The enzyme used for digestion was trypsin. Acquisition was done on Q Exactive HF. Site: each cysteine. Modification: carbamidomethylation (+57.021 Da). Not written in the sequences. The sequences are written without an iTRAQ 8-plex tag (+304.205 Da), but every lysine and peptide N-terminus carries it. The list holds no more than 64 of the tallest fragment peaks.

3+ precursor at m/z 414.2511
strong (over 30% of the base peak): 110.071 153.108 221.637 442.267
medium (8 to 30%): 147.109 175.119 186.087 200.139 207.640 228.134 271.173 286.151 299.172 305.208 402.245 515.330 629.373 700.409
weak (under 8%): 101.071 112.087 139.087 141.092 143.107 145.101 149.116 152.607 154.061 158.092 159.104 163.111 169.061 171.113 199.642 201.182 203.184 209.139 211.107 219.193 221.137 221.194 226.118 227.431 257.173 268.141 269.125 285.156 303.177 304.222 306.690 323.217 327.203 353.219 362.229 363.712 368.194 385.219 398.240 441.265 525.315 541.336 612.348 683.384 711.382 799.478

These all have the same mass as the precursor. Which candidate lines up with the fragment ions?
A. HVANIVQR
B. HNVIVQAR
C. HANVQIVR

The answer is A, HVANIVQR.

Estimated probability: 99%
Peak annotations:
175.119 → y1
303.177 → y2
402.245 → y3
515.330 → y4
629.373 → y5
700.409 → y6
799.478 → y7
442.267 → b1
221.637 → b1²⁺
541.336 → b2
271.173 → b2²⁺
306.690 → b3²⁺
363.712 → b4²⁺
158.092 → y1-NH3
286.151 → y2-NH3
385.219 → y3-NH3
612.348 → y5-NH3
683.384 → y6-NH3
171.113 → internal-VA
186.087 → internal-AN
200.139 → internal-NI-CO
228.134 → internal-NI
285.156 → internal-VAN
299.172 → internal-ANI
327.203 → internal-NIV
398.240 → internal-VANI
101.071 → imm Q
110.071 → imm H
112.087 → imm R-NH3